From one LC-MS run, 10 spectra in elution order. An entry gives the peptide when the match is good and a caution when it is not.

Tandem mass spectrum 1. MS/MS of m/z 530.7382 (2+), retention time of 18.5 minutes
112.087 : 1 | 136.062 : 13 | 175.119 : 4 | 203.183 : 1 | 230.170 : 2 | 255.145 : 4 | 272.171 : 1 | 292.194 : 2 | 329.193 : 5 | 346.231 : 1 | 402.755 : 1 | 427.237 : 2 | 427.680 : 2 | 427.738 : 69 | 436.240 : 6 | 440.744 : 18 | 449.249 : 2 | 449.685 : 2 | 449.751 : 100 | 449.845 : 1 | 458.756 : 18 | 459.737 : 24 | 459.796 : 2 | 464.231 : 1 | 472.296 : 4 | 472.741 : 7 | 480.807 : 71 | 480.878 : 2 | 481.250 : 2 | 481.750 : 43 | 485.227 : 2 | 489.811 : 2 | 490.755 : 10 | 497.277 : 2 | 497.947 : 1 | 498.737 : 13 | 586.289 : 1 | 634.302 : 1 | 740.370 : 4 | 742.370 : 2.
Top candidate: (tmt)-M(ox)STS(ph)GPR (prob. 60%); alternatively (tmt)-M(ox)ST(ph)SGPR (prob. 20%); alternatively (tmt)-M(ox)S(ph)TSGPR (prob. 10%)
Organism: Mus musculus
Marked peaks (first sequence):
imm(R-NH3): 112.09
y1: 175.12
cleaved tag: 230.17
y2-NH3: 255.15
y2: 272.17
y3: 329.19
a2: 436.24
b2: 464.23
parent-H3PO4++: 481.75
parent-CH4SO++: 498.74
y6-H3PO4: 586.29
b4-H3PO4: 634.30

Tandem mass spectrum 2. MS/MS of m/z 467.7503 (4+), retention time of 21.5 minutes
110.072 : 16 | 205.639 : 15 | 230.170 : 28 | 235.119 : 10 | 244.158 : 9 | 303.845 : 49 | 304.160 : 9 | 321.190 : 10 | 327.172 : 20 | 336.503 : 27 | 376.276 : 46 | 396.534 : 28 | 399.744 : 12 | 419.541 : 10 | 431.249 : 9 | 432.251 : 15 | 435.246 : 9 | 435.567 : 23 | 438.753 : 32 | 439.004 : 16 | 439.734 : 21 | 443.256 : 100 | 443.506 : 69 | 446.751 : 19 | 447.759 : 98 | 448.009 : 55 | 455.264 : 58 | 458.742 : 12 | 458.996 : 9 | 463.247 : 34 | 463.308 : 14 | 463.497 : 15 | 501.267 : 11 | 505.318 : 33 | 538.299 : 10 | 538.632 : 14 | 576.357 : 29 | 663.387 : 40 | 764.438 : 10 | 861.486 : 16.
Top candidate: (tmt)-RPSNRS(ph)PTSAEK(tmt) (prob. 95%); alternatively (tmt)-RPS(ph)NRSPTSAEK(tmt) (prob. 5%)
Molecular formula: C69[13C]8H133N22[15N]2O27P; Monoisotopic mass: 1866.9719 Da; Organism: Mus musculus
Marked peaks (first sequence):
cleaved tag: 230.17
y2-H2O++: 244.16
b6+++: 336.50
y1: 376.28
y6++: 431.25
parent-H3PO4++++: 443.26
parent-H3PO4++++ M+1: 443.51
b6-H3PO4++: 455.26
parent-H2O++++: 463.25
parent-NH3++++: 463.50
y2: 505.32
y3: 576.36
y4: 663.39
y5: 764.44
y6: 861.49

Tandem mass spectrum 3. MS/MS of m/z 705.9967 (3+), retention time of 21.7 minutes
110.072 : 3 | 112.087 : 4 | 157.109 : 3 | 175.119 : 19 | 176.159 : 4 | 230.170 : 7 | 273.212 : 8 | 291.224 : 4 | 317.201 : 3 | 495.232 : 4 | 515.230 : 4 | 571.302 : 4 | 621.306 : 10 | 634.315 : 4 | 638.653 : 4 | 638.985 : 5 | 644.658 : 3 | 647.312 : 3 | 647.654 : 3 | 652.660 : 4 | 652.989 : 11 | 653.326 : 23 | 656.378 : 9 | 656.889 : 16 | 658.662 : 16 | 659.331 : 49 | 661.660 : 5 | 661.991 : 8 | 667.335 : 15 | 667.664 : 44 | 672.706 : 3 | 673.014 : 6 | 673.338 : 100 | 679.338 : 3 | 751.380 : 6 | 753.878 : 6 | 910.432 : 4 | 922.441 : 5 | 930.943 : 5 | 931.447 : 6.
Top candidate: (tmt)-SFGTETHRENTS(ph)RER (prob. 35%); alternatively (tmt)-SFGTETHRENT(ph)SRER (prob. 15%); alternatively (tmt)-SFGTET(ph)HRENTSRER (prob. 5%); alternatively other (prob. 45%)
Marked peaks (first sequence):
imm(H): 110.07
imm(R-NH3): 112.09
y1-H2O: 157.11
y1: 175.12
cleaved tag: 230.17
b1: 317.20
y10-H3PO4++: 634.32
parent-H3PO4+++: 673.34
b5: 751.38
b14-H3PO4++: 922.44

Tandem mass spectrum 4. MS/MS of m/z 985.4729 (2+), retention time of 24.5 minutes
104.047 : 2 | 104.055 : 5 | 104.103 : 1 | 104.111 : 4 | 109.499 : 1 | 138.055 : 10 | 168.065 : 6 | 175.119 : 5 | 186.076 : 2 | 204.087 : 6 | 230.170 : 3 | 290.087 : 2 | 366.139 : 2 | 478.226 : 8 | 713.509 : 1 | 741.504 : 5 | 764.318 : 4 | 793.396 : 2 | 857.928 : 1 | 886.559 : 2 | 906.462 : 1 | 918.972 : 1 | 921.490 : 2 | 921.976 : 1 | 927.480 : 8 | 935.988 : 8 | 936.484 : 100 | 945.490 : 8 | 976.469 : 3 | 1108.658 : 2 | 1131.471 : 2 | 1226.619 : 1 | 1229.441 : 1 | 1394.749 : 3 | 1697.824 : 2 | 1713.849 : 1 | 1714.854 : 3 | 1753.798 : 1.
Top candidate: (tmt)-GPK(tmt)PGS(ph)GSGGGDSSER (prob. 45%); alternatively (tmt)-GPK(tmt)PGSGS(ph)GGGDSSER (prob. 45%)
Organism: Mus musculus
Marked peaks (first sequence):
y1: 175.12
cleaved tag: 230.17
y4: 478.23
a3: 713.51
b3: 741.50
y8: 764.32
y15-H3PO4++: 793.40
parent-H3PO4++: 936.48
parent-H2O++: 976.47
b8-H3PO4: 1108.66
y13-H3PO4: 1131.47
y13: 1229.44
b12-H3PO4: 1394.75

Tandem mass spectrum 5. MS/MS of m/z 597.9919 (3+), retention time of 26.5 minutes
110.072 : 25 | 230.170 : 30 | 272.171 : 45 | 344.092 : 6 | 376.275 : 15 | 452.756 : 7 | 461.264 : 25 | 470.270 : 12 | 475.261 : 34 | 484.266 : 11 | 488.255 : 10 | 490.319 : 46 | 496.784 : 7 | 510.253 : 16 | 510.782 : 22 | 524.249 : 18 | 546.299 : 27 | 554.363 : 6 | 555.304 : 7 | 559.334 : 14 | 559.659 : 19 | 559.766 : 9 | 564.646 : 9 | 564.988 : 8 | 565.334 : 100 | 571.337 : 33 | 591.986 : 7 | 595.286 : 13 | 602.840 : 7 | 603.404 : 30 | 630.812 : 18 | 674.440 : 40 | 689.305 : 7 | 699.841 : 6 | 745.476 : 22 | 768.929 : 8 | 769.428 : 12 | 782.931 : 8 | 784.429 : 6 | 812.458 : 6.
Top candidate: (tmt)-RVS(ph)GSGGHAAINK(tmt) (prob. 65%); alternatively (tmt)-RVSGS(ph)GGHAAINK(tmt) (prob. 35%)
Organism: Mus musculus
Marked peaks (first sequence):
imm(H): 110.07
cleaved tag: 230.17
y1: 376.28
b8-H3PO4++: 475.26
y2: 490.32
b9-H3PO4++: 510.78
b8++: 524.25
b10-H3PO4++: 546.30
b3-H3PO4: 554.36
b9++: 559.77
parent-H3PO4+++: 565.33
parent-H2O+++: 591.99
b10++: 595.29
b11-H3PO4++: 602.84
y3: 603.40
y4: 674.44
b12-H2O++: 699.84
y5: 745.48
b7-H3PO4: 812.46

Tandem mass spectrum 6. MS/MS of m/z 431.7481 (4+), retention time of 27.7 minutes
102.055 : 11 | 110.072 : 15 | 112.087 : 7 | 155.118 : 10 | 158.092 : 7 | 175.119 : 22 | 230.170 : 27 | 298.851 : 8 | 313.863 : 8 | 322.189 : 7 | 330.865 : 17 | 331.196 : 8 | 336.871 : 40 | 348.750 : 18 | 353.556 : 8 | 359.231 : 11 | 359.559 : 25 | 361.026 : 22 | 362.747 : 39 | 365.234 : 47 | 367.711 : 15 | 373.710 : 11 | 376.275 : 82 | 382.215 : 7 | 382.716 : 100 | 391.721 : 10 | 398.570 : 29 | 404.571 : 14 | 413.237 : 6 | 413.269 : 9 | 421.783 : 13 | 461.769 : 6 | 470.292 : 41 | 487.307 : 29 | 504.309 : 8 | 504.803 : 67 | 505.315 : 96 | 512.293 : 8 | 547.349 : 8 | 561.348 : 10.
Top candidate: (tmt)-K(tmt)HTNS(ph)LEK(tmt) (prob. 98%)
Molecular formula: C64[13C]12H130N16[15N]3O23P; Monoisotopic mass: 1722.9638 Da; Organism: Mus musculus
Marked peaks:
imm(E): 102.06
imm(H): 110.07
cleaved tag: 230.17
b4+++: 313.86
b2++: 362.75
y1: 376.28
b3++: 413.27
b4++: 470.29
y2-H2O: 487.31
b5-H3PO4++: 504.80
y2: 505.32
b6-H3PO4++: 561.35

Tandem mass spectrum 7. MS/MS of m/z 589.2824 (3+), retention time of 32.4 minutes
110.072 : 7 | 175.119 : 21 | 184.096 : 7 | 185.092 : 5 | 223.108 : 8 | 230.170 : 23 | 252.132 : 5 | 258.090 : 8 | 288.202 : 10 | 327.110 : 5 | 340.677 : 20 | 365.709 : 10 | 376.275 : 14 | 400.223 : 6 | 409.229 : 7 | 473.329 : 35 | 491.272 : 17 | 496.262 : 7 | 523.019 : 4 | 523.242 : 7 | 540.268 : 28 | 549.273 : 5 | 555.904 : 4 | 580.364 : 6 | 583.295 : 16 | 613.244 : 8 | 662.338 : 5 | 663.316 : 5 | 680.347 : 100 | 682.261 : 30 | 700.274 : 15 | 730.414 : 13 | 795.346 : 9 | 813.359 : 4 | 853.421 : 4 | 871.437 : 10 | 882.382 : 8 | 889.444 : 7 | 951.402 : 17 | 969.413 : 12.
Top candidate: (tmt)-S(ph)SESLSSVPSSPHR (prob. 60%); alternatively (tmt)-SS(ph)ESLSSVPSSPHR (prob. 35%)
Organism: Mus musculus
Marked peaks (first sequence):
imm(H): 110.07
y1: 175.12
int(PS): 185.09
cleaved tag: 230.17
y6++: 340.68
y3: 409.23
y4: 496.26
y5: 583.30
b3: 613.24
y6-H2O: 662.34
y6-NH3: 663.32
y6: 680.35
b4-H2O: 682.26
b4: 700.27
b5-H2O: 795.35
b5: 813.36
b6-H2O: 882.38
b7-H3PO4: 889.44
b7-H2O: 969.41

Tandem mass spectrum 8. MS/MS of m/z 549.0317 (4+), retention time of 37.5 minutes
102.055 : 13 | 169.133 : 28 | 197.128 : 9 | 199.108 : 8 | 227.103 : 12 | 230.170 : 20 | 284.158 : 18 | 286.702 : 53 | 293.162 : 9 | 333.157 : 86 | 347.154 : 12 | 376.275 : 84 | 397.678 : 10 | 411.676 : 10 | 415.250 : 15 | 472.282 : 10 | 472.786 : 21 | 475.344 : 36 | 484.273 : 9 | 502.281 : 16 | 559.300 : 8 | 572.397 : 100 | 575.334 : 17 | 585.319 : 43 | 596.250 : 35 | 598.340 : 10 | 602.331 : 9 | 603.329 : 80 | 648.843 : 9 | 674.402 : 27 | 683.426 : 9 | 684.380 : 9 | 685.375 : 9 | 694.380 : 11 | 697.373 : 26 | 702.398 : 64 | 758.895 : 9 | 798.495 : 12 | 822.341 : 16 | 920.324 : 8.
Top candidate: (tmt)-GQSTVPPC(cam)TAS(ph)PEPVK(tmt) (prob. 85%); alternatively (tmt)-GQSTVPPC(cam)T(ph)ASPEPVK(tmt) (prob. 15%)
Molecular formula: C86[13C]8H156N21[15N]2O32PS; Monoisotopic mass: 2192.0954 Da; Organism: Mus musculus
Marked peaks (first sequence):
imm(E): 102.06
int(VP-CO): 169.13
int(VP): 197.13
int(PE-CO): 199.11
int(PE): 227.10
cleaved tag: 230.17
y3++: 286.70
y1: 376.28
b2: 415.25
y2: 475.34
b3-H2O: 484.27
b3: 502.28
y3: 572.40
a4: 575.33
b4-H2O: 585.32
b4: 603.33
y10-H3PO4++: 648.84
a5: 674.40
y4-H2O: 683.43
b5-NH3: 685.38
y11-H3PO4++: 697.37
b5: 702.40
y5: 798.50

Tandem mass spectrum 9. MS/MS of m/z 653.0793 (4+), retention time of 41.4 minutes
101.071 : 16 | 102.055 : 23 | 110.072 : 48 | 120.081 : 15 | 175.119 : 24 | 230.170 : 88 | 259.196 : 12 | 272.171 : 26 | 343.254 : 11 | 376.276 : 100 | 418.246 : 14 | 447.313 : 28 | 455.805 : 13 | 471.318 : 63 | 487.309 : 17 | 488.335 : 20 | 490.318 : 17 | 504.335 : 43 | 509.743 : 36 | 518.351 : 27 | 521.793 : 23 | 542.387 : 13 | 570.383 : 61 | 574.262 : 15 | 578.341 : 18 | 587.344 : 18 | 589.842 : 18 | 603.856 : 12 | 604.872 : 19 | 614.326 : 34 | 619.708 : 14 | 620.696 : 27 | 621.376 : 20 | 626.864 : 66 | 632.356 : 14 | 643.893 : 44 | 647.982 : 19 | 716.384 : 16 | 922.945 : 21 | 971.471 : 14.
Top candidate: (tmt)-LQVPGGDS(ph)DEETK(tmt)TPSASPR (prob. 70%); alternatively (tmt)-LQVPGGDSDEETK(tmt)T(ph)PSASPR (prob. 15%); alternatively other (prob. 15%)
Organism: Mus musculus
Marked peaks (first sequence):
imm(Q): 101.07
imm(E): 102.06
y1: 175.12
cleaved tag: 230.17
y2: 272.17
b1: 343.25
b2: 471.32
a3: 542.39
b3: 570.38
y9-H2O++: 578.34
y9++: 587.34
y6: 614.33
y11++: 716.38
y16-H3PO4++: 922.95
y17-H3PO4++: 971.47

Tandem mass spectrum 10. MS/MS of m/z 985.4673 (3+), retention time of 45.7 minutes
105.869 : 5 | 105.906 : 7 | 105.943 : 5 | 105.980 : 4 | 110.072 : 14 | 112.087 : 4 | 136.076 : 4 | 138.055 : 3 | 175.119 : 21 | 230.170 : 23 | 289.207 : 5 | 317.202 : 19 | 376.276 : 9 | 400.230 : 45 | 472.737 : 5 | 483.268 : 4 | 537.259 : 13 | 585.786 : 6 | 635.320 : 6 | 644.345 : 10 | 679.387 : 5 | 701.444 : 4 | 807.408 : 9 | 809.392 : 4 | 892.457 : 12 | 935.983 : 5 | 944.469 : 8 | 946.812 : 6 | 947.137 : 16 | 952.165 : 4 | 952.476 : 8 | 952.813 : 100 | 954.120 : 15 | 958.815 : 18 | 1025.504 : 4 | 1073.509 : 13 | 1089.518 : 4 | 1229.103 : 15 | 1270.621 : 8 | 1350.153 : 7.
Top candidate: (tmt)-SPTEYHEPVYANPFC(cam)RPVT(ph)PQR (prob. 99%)
Molecular formula: C126[13C]4H194N34[15N]O40PS; Monoisotopic mass: 2953.3785 Da; Organism: Mus musculus
Marked peaks:
imm(H): 110.07
imm(R-NH3): 112.09
imm(Y): 136.08
y1: 175.12
cleaved tag: 230.17
a1: 289.21
b1: 317.20
y3: 400.23
b6++: 472.74
y4-H3PO4: 483.27
b7++: 537.26
b8++: 585.79
b9++: 635.32
b4: 644.35
y6-H3PO4: 679.39
b5: 807.41
b12++: 809.39
y15-H3PO4++: 892.46
b6: 944.47
parent-H3PO4+++: 952.81
y17-H3PO4++: 1025.50
b7: 1073.51
b16++: 1089.52
b19-H3PO4++: 1229.10
y21-H3PO4++: 1270.62

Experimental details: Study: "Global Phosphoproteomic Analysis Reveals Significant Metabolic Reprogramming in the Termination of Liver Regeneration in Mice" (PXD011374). The material is from Mus musculus. Liver lysed in 8 M urea, reduced, alkylated and trypsin-digested. Peptides TMT-labelled and pooled, fractionated by high-pH reverse-phase HPLC into 12 fractions, IMAC phosphopeptide enrichment, then LC-MS/MS on a Q Exactive Plus. Conditions of this sample: material: liver; extract: phosphopeptides (IMAC enrichment). The protease here was trypsin. Precursors were fragmented using HCD; instrument: Q Exactive Plus.